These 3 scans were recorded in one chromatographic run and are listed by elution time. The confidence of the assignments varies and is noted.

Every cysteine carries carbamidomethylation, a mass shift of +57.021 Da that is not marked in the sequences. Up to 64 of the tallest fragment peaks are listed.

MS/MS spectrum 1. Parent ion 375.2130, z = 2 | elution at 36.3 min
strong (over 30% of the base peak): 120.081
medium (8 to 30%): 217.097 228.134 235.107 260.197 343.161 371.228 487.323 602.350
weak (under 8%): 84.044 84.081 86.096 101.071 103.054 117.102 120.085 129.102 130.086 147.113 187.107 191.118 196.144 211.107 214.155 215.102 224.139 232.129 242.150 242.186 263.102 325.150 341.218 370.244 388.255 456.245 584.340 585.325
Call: no peptide assigned

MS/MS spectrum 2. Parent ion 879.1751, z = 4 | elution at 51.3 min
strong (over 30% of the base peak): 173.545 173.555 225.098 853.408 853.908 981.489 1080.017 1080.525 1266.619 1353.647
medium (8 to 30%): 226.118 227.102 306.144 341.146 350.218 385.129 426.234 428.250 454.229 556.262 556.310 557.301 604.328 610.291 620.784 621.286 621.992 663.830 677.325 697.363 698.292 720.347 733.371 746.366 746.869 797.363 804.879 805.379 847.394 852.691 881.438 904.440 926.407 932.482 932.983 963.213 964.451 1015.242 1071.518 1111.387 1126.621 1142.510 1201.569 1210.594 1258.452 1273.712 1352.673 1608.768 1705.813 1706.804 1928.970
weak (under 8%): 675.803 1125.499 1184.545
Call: no confident match
Part of the spectrum fits: SHCIAEVEKDAIPENLPPLTADFAEDKDVCK/4 at m/z 878.67, with b2 225.10, b3 385.13, b6 698.29, b7 797.36, b8 926.41, b12 1353.65, y15 1705.81

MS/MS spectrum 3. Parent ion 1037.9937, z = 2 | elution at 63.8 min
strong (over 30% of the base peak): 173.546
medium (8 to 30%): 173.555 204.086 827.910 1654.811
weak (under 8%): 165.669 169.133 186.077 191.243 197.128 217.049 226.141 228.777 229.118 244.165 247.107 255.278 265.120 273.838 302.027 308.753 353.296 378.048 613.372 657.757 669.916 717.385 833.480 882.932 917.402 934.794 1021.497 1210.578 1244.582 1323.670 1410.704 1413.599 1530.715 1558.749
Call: EYQPFSLQCEAVYEALK
ID confidence: 85%
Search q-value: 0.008
Assignments:
265.12 a2
827.91 y14 2+
882.93 y15-H2O 2+
1210.58 y10
1323.67 y11
1410.70 y12
1654.81 y14

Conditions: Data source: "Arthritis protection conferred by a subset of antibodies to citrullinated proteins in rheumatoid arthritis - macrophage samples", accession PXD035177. Species: Mus musculus. LPS-stimulated macrophage membrane/cytosolic protein extract immunoprecipitated with biotinylated antibodies on streptavidin beads; DTT/iodoacetamide, trypsin digestion, C18 desalting; nanoLC C18 50 cm, 80 min gradient, Orbitrap Fusion Lumos. Recorded for this sample: material: macrophage protein extract; treatment: LPS stimulation overnight; dose: 500 ng/ml LPS; extract: immunoprecipitation with biotinylated monoclonal antibody. Enzyme: trypsin. Mass spectrometer Orbitrap Fusion Lumos, fragmentation HCD.